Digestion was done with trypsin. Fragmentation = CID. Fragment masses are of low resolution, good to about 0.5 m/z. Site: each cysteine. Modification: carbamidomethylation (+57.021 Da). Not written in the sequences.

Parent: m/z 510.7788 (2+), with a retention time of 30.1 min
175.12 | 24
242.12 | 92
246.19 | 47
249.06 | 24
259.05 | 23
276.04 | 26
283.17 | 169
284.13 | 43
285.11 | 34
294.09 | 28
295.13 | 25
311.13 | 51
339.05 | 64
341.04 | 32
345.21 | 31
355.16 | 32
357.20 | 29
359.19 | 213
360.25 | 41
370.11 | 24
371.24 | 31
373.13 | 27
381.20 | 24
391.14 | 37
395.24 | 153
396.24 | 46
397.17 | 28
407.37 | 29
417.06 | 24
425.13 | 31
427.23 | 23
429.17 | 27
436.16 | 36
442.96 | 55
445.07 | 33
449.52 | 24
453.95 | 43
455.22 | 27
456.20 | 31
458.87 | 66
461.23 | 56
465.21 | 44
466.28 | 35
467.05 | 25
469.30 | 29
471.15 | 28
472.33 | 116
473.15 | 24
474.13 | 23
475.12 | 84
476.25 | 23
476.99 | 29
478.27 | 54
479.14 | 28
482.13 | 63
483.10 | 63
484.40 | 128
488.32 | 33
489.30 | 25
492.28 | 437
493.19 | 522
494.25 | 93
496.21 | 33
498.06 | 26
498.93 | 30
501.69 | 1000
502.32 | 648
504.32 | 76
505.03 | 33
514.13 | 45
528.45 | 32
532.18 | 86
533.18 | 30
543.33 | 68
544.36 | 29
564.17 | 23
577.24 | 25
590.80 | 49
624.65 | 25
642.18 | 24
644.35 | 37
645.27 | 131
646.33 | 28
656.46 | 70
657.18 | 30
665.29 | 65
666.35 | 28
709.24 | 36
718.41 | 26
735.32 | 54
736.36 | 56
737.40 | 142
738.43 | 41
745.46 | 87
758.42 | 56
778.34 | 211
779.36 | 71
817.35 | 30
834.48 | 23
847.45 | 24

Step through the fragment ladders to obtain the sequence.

Precursor at m/z 510.7788 and 2+, hence neutral mass 1019.543 Da.

Starting from water plus a proton (19.018), the y series reads from the C-terminus:
y1 175.12: +156.10 = R
y2 246.19: +71.07 = A
y4 472.33: +226.14 = perhaps E + P, or L/I + L/I (order unknown)
y5 543.33: +71.00 = A
y7 745.46: +202.13 = perhaps A + M, or D + S, or T + T (order unknown)
Interval from the last y ion to the full peptide (MH+): 275.09 = perhaps C(+57.02) + D, or F + K/Q, or K/Q + M(+15.99) (order unknown)

The b series goes from the N-terminus, and its starting value is a proton (1.007):
b2 276.04: +275.03 = perhaps C(+57.02) + D, or F + K/Q, or K/Q + M(+15.99) (order unknown)
b4 478.27: +202.23 = perhaps A + M, or D + S, or T + T (order unknown)

The steps fix {275.03}{202.23}A{226.14}AR, where a mass stands for residues that they leave open.

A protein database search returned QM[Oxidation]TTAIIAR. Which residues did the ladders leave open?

275.03 Da is QM[Oxidation], whose residues add up to 275.094.
202.23 Da is TT, whose residues add up to 202.095.
226.14 Da is II, whose residues add up to 226.168.
Total: 1019.543 Da calculated, 1019.543 Da from the precursor.

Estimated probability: 99%
What each peak is:
y1 +R: 175.12
y2 +A: 246.19
y4 +II: 472.33
y5 +A: 543.33
y7 +TT: 745.46
b2 +QM[Oxidation]: 276.04
b4 +TT: 478.27
b2-NH3: 259.05
b5-NH3: 532.18
b6-NH3: 645.27
y3 or b3-H2O: 359.19
precursor-H2O^2: 501.69
y4 iso1: 473.15
b5-NH3 iso1: 533.18
y5 iso1: 544.36
b6-NH3 iso1: 646.33